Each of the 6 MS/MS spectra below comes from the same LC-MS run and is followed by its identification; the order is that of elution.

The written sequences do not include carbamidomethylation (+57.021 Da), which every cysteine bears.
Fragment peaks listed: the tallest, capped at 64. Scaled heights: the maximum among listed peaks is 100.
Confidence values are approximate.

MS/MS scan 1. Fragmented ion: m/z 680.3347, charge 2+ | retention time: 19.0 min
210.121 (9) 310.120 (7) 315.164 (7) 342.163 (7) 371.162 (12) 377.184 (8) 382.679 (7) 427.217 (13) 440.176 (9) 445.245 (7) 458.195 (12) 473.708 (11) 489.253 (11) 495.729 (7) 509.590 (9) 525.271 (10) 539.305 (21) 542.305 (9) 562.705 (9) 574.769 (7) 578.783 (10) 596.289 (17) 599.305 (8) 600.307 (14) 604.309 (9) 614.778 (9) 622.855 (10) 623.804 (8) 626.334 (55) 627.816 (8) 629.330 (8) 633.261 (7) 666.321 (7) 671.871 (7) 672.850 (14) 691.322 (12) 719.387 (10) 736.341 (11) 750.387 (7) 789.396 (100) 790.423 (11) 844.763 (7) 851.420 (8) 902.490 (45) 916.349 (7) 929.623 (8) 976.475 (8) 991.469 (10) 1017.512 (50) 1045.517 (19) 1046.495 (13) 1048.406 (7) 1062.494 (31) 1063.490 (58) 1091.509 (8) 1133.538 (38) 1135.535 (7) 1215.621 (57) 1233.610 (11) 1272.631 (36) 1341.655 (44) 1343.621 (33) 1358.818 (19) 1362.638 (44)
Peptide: SGPTDIYSHQVR
Reliability: firm, 99%
Fragment assignments: internal-PTDI 427.217, b5-H2O+ 440.176, b5+ 458.195, y4+ 539.305, y10-H2O++ 599.305, y5+ 626.334, y11-H2O++ 627.816, y6+ 789.396, y7+ 902.490, y8+ 1017.512, y10+ 1215.621, y11+ 1272.631

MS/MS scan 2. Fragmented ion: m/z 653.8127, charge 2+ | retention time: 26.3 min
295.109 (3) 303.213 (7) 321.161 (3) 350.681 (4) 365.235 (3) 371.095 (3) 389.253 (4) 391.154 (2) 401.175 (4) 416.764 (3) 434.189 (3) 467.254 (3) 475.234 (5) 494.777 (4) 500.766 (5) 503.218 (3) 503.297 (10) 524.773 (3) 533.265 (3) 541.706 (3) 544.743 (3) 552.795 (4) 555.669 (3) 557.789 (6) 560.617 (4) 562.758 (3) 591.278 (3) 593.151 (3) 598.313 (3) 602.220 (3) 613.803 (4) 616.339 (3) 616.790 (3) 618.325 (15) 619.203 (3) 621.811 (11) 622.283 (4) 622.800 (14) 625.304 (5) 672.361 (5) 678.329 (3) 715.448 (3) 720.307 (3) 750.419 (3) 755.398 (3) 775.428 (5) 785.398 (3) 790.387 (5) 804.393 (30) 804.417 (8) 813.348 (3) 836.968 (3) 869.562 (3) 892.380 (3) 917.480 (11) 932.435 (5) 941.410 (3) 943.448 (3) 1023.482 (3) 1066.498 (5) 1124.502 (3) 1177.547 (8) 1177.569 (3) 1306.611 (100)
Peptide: GANM(+15.99)IWDAEKR
Reliability: firm, 99%
Fragment assignments: y2+ 303.213, y4+ 503.297, y10-NH3++ 616.790, y5+ 618.325, prec-CH4SO++ 621.811, y10++ 625.304, y6+ 804.393, y7+ 917.480, prec+ 1306.611

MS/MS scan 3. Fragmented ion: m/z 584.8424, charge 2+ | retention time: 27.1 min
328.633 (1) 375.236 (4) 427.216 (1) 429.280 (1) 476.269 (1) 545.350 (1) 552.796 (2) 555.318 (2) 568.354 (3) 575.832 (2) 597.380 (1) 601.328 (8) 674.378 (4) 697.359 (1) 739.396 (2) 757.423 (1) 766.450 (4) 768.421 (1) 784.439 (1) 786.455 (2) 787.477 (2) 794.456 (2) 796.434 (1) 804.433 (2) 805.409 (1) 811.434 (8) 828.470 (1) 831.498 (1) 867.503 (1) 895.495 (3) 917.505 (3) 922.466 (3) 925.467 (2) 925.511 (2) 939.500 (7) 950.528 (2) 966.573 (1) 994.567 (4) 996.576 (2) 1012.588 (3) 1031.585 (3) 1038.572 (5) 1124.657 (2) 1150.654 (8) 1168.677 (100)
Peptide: IVQARPETVR
Reliability: firm, 99%
Fragment assignments: y3+ 375.236, internal-PETV 427.216, b5+ 568.354, prec-H2O++ 575.832, y5+ 601.328, y6+ 757.423, a7+ 766.450, b7+ 794.456, y7-NH3+ 811.434, y7+ 828.470, a8+ 867.503, b8+ 895.495, y8-NH3+ 939.500, a9+ 966.573, b9+ 994.567, y9-NH3+ 1038.572, prec+ 1168.677

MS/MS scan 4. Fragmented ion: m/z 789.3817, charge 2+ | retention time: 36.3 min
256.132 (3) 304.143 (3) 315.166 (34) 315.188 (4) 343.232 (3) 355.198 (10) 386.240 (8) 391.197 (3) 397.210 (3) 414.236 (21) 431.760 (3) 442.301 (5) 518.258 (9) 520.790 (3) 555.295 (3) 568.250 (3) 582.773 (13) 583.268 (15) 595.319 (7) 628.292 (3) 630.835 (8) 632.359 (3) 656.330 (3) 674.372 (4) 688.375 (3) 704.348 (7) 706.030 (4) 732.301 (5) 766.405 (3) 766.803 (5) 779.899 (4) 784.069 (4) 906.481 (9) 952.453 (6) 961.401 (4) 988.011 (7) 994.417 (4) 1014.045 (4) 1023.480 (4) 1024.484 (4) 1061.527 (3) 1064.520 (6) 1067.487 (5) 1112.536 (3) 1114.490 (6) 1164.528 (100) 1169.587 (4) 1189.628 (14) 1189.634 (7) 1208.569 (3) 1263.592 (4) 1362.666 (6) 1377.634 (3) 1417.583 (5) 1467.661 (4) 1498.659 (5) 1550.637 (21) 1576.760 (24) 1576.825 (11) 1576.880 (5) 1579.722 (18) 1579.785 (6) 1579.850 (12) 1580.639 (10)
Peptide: SINVPDTFWGEQGK
Reliability: firm, 99%
Fragment assignments: b3+ 315.166, a4+ 386.240, b4-NH3+ 397.210, b4+ 414.236, y5+ 518.258, y10++ 582.773, y6+ 704.348, y8+ 952.453, y9+ 1067.487, y10+ 1164.528, y11+ 1263.592, y12+ 1377.634

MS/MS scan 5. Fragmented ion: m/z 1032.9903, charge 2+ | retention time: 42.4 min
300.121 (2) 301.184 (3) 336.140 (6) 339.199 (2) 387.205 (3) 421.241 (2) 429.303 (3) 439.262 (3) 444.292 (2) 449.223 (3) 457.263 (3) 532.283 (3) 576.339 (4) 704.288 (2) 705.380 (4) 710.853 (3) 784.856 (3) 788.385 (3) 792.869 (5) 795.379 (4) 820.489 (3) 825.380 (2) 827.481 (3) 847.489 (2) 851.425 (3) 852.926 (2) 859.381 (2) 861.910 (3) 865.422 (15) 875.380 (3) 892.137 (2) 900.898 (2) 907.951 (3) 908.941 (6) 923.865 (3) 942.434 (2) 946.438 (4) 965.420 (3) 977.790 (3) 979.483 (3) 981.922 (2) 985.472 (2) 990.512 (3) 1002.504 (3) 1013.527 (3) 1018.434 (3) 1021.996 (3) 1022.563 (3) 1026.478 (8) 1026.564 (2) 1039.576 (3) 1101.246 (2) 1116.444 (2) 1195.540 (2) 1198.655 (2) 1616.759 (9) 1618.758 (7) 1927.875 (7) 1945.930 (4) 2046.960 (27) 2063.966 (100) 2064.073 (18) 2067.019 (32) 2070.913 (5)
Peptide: IETLFTNDLDHGPYISET
Reliability: good, 90%
Fragment assignments: y3+ 336.140, y4+ 449.223, b4+ 457.263, b6+ 705.380, b15++ 865.422, b16++ 908.941, y9+ 1018.434, b14+ 1616.759, b17-H2O+ 1927.875, b17+ 1945.930

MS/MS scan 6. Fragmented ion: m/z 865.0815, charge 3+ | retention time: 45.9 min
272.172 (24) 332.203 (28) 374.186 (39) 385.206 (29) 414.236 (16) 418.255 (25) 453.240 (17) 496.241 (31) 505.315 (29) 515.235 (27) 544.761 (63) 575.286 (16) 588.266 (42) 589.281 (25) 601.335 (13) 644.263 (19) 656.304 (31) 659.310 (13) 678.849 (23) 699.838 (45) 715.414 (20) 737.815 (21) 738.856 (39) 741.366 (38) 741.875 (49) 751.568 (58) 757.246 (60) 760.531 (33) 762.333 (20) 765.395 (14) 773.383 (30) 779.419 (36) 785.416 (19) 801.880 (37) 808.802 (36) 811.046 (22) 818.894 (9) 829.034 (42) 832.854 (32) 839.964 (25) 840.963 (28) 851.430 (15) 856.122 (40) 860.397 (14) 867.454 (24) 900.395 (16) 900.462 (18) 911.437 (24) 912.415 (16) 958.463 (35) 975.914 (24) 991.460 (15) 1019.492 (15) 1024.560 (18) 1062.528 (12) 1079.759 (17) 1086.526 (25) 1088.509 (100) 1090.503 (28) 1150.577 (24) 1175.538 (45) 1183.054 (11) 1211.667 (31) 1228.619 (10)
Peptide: AFLSMEQAIADAGLSPEAYQNNPR
Reliability: good, 90%
Fragment assignments: y2+ 272.172, b3+ 332.203, y8++ 496.241, y9++ 544.761, y10++ 588.266, y13-H2O++ 699.838, y15++ 801.880, b8-H2O+ 860.397, y8+ 991.460, b10+ 1062.528, y9+ 1088.509, y10+ 1175.538

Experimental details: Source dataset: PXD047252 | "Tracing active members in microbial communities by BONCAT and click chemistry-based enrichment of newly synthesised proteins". Species listed for the study: Saccharomyces cerevisiae and Escherichia coli str. K-12 substr. W3110. The study develops a workflow to enrich newly synthesised proteins labelled by BONCAT (azidohomoalanine) using click chemistry and streptavidin affinity capture for metaproteomics. It was tested on a mixture of AHA-labelled E. coli shifted from glucose to lactose and unlabelled yeast. It was then applied to a laboratory biogas reactor community shifted from glucose to ethanol. The peptides come from proteins digested with trypsin. Spectra were acquired on Bruker Daltonics timsTOF series.